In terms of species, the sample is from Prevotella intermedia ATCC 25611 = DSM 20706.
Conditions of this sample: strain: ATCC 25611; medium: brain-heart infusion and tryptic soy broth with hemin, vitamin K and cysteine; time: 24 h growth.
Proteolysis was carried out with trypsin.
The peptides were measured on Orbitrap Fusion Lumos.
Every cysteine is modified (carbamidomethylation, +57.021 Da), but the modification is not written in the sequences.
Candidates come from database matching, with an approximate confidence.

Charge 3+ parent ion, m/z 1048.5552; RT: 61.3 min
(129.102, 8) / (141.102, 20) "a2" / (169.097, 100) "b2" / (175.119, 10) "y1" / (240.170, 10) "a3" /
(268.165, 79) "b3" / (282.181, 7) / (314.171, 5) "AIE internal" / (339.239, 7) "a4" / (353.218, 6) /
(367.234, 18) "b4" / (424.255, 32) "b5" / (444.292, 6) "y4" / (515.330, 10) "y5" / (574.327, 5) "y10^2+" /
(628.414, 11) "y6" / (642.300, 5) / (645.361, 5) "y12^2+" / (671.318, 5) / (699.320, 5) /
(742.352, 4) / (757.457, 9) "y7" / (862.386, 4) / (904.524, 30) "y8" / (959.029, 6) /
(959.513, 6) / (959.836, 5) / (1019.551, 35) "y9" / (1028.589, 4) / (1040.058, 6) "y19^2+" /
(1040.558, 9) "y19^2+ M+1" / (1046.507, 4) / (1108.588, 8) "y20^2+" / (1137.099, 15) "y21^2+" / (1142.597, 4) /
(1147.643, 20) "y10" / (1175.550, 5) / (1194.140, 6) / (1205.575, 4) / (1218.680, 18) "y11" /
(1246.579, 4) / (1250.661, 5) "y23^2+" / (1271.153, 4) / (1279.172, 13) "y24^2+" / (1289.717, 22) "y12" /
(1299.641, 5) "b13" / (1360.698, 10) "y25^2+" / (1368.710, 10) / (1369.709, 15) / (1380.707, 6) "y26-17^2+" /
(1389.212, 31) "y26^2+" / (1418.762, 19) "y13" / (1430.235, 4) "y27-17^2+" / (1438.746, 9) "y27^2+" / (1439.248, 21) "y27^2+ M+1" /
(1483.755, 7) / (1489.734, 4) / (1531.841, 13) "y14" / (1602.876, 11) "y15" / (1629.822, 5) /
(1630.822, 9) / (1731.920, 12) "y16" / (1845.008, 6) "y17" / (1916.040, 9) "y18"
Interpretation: (+26.02)-AAVVGYGNIGHYAIEALEAAKDFEIAGIVR (probable)
Mods: an acetaldehyde adduct on the N-terminus
Calculated monoisotopic mass: 3142.6451 Da
Mass error: -0.4 ppm
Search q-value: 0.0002
Observed mass: 3142.644 Da